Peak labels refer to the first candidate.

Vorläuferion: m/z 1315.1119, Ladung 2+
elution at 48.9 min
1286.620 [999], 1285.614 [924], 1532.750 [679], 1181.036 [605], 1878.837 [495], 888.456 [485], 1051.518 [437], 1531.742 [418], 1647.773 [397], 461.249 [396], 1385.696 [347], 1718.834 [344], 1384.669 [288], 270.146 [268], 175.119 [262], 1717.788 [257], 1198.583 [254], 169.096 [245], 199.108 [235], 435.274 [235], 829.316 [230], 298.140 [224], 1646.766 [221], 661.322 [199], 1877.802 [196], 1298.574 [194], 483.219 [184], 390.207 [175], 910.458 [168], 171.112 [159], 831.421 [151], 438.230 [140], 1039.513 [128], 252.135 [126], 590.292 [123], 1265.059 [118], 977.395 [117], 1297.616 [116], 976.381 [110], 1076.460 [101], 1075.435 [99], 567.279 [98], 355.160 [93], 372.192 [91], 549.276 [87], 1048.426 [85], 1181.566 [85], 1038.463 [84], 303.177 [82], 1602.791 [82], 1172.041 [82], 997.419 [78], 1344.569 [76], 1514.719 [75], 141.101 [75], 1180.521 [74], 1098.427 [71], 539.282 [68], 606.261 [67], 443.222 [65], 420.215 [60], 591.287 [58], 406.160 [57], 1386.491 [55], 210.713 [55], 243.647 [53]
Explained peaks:
| m/z | ion |
|---|---|
| 141.101 | internal-PA-CO |
| 169.096 | internal-PA |
| 171.112 | a2+ |
| 175.119 | y1+ |
| 199.108 | b2+ |
| 252.135 | b3-H2O+ |
| 270.146 | b3+ |
| 298.140 | internal-PAE |
| 303.177 | y2+ |
| 355.160 | internal-PAEG |
| 372.192 | y3-H2O+ |
| 390.207 | y3+ |
| 438.230 | b5+ |
| 461.249 | y4+ |
| 483.219 | internal-PAEGQ |
| 539.282 | a6+ |
| 549.276 | b6-H2O+ |
| 567.279 | b6+ |
| 590.292 | y5+ |
| 661.322 | y6+ |
| 831.421 | y8+ |
| 888.456 | y9+ |
| 1051.518 | y10+ |
| 1172.041 | y22-NH3++ |
| 1180.521 | y22++ |
| 1181.566 | y11-NH3+ |
| 1198.583 | y11+ |
| 1285.614 | y12+ |
| 1286.620 | y12+ M+1 |
| 1344.569 | b13+ |
| 1384.669 | y13+ |
| 1514.719 | y14-NH3+ |
| 1531.742 | y14+ |
| 1532.750 | y14+ M+1 |
| 1646.766 | y15+ |
| 1647.773 | y15+ M+1 |
| 1717.788 | y16+ |
Suggested sequence: TPAPAEGQC[+57.0215]ADFVSFYGGLAEASQR
Confidence: probable
Chemical formula: C114H169N31O39S
Theoretical neutral mass: 2628.1915 Da
Precursor mass error: +6.8 ppm
Intensity explained: 67%
Bonds covered: 19 of 24
Protein: Malonyl-CoA decarboxylase, mitochondrial (Mlycd, Q99J39)
Species: Mus musculus
Stretches of unproven order: T1-P2, P4-A5, G7-C9, G18-L19

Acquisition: Organism of origin: Mus musculus. Experimental condition: material: liver; extract: carbamyl-lysine peptide immunoenrichment. Peptides were generated by digestion with trypsin. The instrument was Orbitrap Fusion Lumos, and the fragmentation method was HCD.